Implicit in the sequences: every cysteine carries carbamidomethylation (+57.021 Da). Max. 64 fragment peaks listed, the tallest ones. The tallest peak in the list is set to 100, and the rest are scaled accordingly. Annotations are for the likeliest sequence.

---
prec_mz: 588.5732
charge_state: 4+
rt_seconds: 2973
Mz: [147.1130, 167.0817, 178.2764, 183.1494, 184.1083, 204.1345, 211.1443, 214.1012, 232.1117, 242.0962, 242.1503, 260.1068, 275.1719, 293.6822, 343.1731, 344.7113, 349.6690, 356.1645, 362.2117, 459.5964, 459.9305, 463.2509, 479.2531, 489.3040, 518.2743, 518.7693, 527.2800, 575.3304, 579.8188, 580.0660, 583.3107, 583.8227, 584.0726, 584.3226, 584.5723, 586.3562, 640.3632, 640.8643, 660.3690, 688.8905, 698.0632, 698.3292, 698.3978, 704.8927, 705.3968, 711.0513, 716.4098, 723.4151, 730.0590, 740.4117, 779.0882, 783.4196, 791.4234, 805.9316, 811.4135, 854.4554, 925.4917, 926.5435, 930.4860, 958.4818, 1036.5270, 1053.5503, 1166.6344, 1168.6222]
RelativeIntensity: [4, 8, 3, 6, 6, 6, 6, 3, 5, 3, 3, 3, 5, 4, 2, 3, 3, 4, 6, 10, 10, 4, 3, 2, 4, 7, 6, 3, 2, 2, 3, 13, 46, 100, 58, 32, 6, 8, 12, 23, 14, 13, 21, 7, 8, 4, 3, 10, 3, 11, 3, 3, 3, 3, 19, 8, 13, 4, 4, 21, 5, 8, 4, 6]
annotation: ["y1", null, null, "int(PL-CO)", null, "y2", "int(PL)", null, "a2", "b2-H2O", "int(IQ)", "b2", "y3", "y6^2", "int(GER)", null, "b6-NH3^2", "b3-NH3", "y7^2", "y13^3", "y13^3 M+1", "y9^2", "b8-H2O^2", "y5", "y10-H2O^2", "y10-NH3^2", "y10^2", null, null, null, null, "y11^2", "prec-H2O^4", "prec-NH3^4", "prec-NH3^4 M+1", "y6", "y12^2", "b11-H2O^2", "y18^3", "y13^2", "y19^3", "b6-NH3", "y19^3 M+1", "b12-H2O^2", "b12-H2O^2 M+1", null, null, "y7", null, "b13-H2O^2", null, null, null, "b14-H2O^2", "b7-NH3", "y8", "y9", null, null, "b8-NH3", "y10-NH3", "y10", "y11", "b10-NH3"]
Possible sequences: {"QMLGERLFPLIQAMHPTLAGK": "99%"}
Theoretical neutral mass: 2350.2654 Da
Explained intensity: 91%
Bonds covered: 14 of 20
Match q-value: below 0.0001
Precursor neutral mass: 2350.264 Da
Residues the ladder does not order: Q1-M2, G4-F8, T17-L18

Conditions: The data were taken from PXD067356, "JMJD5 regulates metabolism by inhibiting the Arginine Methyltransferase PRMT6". Organisms in this study: Homo sapiens and Mus musculus. Conditions of this sample: genotype: JMJD5 catalytically dead mutant. The digestion used trypsin. The instrument was Orbitrap Fusion Lumos, and the fragmentation method was HCD.